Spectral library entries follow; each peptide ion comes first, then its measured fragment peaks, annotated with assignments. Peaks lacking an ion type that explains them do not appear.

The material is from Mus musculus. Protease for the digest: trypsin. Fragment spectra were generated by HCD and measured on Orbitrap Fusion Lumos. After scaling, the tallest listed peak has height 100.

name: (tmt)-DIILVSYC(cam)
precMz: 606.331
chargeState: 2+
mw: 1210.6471
mass_to_charge: [133.043,136.076,179.048,223.108,230.170,251.102,342.112,345.197,430.287,458.281,543.371,571.365,656.454,684.449,755.523,783.517,842.554,852.539,870.549]
abundance: [13,35,70,14,7,2,13,27,15,53,11,100,9,88,3,24,2,29,8]
annotation: ["C(cam) immonium","Y immonium","y1","internal-SY-CO","intact tag","internal-SY","y2","b1","a2","b2","a3","b3","a4","b4","a5","b5","a6","b6-H2O","b6"]
Estimated confidence: 99%

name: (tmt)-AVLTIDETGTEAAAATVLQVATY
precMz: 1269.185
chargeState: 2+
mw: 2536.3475
mass_to_charge: [136.076,230.170,273.213,301.207,302.135,341.219,372.281,400.276,513.360,596.396,614.408,709.480,727.493,842.519,971.562,1072.609,1111.630,1129.631,1212.666,1213.669,1230.678,1231.681,1359.720,1360.723,1430.758,1431.763,1501.797]
abundance: [12,36,11,28,17,13,11,48,46,13,64,16,81,94,100,57,11,34,15,15,18,24,28,34,31,42,27]
annotation: ["Y immonium","intact tag","a1","b1","internal-TEA","internal-VLQ","a2","b2","b3","b4-H2O","b4","b5-H2O","b5","b6","b7","b8","b9-H2O","b9","b10-H2O","b10-H2O M+1","b10","b10 M+1","b11","b11 M+1","b12","b12 M+1","b13"]
Estimated confidence: 99%

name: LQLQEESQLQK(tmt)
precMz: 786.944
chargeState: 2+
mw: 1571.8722
mass_to_charge: [214.155,216.098,224.139,225.123,230.170,240.098,241.082,242.150,258.109,259.093,327.130,329.182,345.141,353.182,355.234,369.141,370.209,371.193,376.276,387.151,474.184,486.324,487.308,500.236,504.335,600.825,617.419,727.466,728.451,745.478,814.498,815.483,832.509,943.541,944.526,961.552,1072.584,1073.569,1090.595,1200.642,1201.626,1218.654,1313.728,1331.737]
abundance: [8,6,3,25,28,3,11,100,11,4,4,3,3,11,15,5,5,12,59,7,3,6,15,4,69,4,61,3,14,26,3,5,72,10,4,49,14,5,55,9,18,27,3,27]
annotation: ["a2","internal-SQ","b2-H2O","b2-NH3","intact tag","internal-QE-H2O","internal-EE-H2O","b2","internal-QE","internal-EE","internal-ESQ-H2O","internal-SQL","internal-ESQ","internal-LQE-H2O","b3","internal-QEE-H2O","internal-QLQ","internal-LQE","y1","internal-QEE","internal-QEES","y2-H2O","y2-NH3","internal-LQEE","y2","y8-H2O++","y3","y4-H2O","y4-NH3","y4","y5-H2O","y5-NH3","y5","y6-H2O","y6-NH3","y6","y7-H2O","y7-NH3","y7","y8-H2O","y8-NH3","y8","y9-H2O","y9"]
Estimated confidence: 99%

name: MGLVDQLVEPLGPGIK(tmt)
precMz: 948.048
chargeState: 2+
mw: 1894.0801
mass_to_charge: [185.165,189.069,213.160,230.170,242.150,244.093,268.166,270.182,302.153,341.219,343.161,357.177,373.227,376.276,385.208,401.222,422.240,456.245,489.360,498.238,516.249,535.324,546.382,626.297,627.281,643.434,644.307,700.455,739.381,757.391,813.539,910.592,1021.624,1039.635,1138.703,1251.787]
abundance: [4,11,3,17,3,15,3,3,22,3,8,11,6,40,3,5,3,6,9,2,6,3,5,3,3,56,5,75,3,4,15,100,20,21,17,5]
annotation: ["internal-LV-CO","b2","internal-LV","intact tag","internal-QL","internal-DQ","internal-PLG","internal-GLV","b3","internal-QLV","internal-VDQ","internal-DQL","a4","y1","internal-GLVD","b4","internal-PLGPG","internal-LVDQ","y2","b5-H2O","b5","internal-PLGPGI","y3","b6-H2O","b6-NH3","y4","b6","y5","b7-H2O","b7","y6","y7","y8-H2O","y8","y9","y10"]
Estimated confidence: 99%

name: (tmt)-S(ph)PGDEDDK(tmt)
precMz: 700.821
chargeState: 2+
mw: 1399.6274
mass_to_charge: [230.170,369.173,376.275,397.168,491.302,502.740,514.175,551.241,568.292,606.329,651.832,666.269,691.815,717.361,735.371,812.362,832.386,850.397,907.419,910.337,927.390,986.461,1004.472,1025.365]
abundance: [74,7,54,44,43,6,4,5,10,14,100,11,5,8,28,10,4,11,11,5,10,11,89,7]
annotation: ["intact tag","a1","y1","b1","y2","y7++","internal-PGDED","b3","b4-H3PO4","y3","precursor-H3PO4++","b4","precursor-H2O++","y4-H2O","y4","b6-H3PO4","y5-H2O","y5","y6","b6","b7-H3PO4","y7-H2O","y7","b7"]
Estimated confidence: 99%

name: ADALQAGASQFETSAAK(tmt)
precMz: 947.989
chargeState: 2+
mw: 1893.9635
mass_to_charge: [157.133,159.076,185.128,187.071,200.103,216.098,230.113,230.170,240.098,242.150,258.108,277.118,300.155,313.187,343.198,363.167,371.192,376.276,447.313,499.251,518.350,552.278,570.287,605.382,706.430,753.889,817.462,835.473,964.531,982.541,1092.587,1093.572,1110.599,1179.624,1197.632,1268.668,1307.677,1325.691,1378.719,1396.727,1524.789]
abundance: [8,9,7,32,15,14,8,47,6,18,100,6,8,11,17,6,17,75,67,13,39,7,11,58,76,6,14,68,6,92,5,16,32,7,67,28,9,72,10,52,9]
annotation: ["internal-AL-CO","a2","internal-AL","b2","internal-QA","internal-SQ","a3","intact tag","b3-H2O","internal-LQ","b3","internal-FE","internal-DAL","internal-ALQ","a4","internal-SQF","b4","y1","y2","b5","y3","b6-H2O","b6","y4","y5","y13-H2O++","y6-H2O","y6","y7-H2O","y7","y8-H2O","y8-NH3","y8","y9-H2O","y9","y10","y11-H2O","y11","y12-H2O","y12","y13"]
Estimated confidence: 99%